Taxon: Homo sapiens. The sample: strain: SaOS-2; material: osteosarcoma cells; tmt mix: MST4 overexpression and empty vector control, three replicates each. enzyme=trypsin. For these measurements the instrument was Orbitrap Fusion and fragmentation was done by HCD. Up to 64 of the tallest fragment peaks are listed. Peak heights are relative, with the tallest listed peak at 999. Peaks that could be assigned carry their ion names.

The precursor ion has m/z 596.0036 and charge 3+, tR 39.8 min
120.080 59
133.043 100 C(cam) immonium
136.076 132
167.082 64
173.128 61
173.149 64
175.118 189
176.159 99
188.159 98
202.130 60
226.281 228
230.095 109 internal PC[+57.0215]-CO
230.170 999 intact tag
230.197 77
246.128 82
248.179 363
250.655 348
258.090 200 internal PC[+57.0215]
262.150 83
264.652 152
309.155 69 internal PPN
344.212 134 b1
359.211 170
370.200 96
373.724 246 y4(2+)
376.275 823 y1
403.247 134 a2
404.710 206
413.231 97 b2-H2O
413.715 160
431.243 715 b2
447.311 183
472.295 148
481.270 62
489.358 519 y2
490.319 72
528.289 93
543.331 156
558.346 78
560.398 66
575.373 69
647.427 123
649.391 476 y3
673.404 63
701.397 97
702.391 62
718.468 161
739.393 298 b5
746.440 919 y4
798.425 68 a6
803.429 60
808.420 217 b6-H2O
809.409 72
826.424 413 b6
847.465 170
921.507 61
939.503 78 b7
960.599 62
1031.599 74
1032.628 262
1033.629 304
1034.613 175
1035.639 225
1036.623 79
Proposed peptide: [+229.1629]-NSPPNSLTPC[+57.0215]LK[+229.1629] [99%]
Chemical formula: C72[13C]8H134N18[15N]2O23S; Share of listed intensity explained: 53%; Cleavages seen: 9 of 11; Protein match: Inner nuclear membrane protein Man1 (LEMD3, Q9Y2U8); Residues: 776-787; Measured neutral mass: 1784.989 Da; Residues whose order the peaks leave open: P3-N5